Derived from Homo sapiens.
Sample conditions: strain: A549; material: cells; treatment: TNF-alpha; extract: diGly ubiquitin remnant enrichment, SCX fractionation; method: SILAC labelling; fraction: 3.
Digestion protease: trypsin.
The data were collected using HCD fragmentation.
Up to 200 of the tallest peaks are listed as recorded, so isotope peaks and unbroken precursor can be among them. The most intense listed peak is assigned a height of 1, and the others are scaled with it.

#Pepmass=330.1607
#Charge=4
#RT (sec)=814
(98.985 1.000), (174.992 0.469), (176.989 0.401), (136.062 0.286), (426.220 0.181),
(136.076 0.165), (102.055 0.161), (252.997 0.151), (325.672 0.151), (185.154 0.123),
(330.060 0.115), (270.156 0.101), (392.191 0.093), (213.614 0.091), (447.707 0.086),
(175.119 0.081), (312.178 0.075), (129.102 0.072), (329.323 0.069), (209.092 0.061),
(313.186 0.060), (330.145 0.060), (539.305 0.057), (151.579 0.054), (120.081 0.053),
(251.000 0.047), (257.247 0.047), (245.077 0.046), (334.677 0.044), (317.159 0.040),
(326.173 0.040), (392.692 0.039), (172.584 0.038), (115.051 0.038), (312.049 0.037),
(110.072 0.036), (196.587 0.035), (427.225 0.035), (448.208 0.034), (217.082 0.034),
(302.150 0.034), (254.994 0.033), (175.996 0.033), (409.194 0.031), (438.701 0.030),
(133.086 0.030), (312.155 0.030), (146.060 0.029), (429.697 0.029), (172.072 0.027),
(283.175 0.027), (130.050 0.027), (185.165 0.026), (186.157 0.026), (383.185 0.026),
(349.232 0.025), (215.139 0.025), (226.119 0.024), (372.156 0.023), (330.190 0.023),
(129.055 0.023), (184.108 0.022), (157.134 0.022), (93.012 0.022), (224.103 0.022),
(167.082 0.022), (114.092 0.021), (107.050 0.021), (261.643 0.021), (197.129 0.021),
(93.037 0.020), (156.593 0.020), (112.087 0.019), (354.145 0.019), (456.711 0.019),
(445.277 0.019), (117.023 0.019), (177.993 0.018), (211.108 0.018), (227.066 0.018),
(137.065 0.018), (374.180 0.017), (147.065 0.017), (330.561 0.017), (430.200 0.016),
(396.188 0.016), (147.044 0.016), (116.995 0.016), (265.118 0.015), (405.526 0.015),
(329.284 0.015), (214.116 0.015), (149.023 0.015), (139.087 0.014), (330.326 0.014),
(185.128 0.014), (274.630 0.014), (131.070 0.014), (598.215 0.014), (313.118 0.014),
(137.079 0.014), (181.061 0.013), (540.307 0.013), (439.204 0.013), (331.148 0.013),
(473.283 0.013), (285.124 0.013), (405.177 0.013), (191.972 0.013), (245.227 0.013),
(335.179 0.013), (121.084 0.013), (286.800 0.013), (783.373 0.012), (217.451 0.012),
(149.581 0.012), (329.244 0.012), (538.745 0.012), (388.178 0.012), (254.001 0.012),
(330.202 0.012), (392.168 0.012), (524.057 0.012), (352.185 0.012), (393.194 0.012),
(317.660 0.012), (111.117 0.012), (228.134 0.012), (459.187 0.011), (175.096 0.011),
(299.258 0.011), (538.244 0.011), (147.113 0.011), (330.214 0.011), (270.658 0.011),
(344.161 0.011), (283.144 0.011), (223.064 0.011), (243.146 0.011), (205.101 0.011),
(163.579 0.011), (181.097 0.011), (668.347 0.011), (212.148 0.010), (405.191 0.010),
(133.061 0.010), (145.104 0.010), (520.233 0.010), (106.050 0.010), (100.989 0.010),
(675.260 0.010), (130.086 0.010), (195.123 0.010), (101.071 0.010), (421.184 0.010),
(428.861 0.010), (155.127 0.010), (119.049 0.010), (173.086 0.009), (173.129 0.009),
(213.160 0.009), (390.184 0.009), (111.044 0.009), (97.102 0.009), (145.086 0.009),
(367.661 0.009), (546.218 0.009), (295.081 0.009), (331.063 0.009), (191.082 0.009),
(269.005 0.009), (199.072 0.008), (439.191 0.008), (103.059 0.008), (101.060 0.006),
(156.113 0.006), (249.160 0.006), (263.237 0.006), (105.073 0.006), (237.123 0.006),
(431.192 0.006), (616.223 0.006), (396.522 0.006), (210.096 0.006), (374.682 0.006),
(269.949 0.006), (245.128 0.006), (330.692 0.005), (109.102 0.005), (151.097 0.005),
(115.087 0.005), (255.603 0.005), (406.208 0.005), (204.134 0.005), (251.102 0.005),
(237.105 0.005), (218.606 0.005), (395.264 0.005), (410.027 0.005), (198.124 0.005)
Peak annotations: 175.119 = y1 +R; 312.178 = y2 +H; 156.593 = y2^2; 426.220 = y3 +N; 213.614 = y3^2; 539.305 = y4 +I; 270.156 = y4^2; 668.347 = y5 +E; 334.677 = y5^2; 783.373 = y6 +D; 392.191 = y6^2; 456.711 = y7^2 +E; 538.244 = y8^2 +Y; 243.146 = b2 +NK; 406.208 = b3 +Y; 409.194 = y3-NH3; 205.101 = y3-NH3^2; 261.643 = y4-NH3^2; 325.672 = y5-H2O^2; 383.185 = y6-H2O^2; 447.707 = y7-H2O^2; 226.119 = b2-NH3; 102.055 = imm(E); 110.072 = imm(H); 112.087 = imm(R-NH3); 136.076 = imm(Y); 103.059 = imm(E) 13C; 137.079 = imm(Y) 13C; 214.116 = y3^2 13C; 270.658 = y4^2 13C; 326.173 = y5-H2O^2 13C; 335.179 = y5^2 13C; 392.692 = y6^2 13C; 393.194 = y6^2 13C2; 427.225 = y3 13C; 448.208 = y7-H2O^2 13C; 538.745 = y8^2 13C; 540.307 = y4 13C
ID: NKYEDEINHR 99%
Modifications: none | Monoisotopic mass: 1316.6109 Da | Mass error: +2.1 ppm | Intensity explained: 25% | Protein match: Keratin, type II cytoskeletal 7 (KRT7, P08729) | Species: Homo sapiens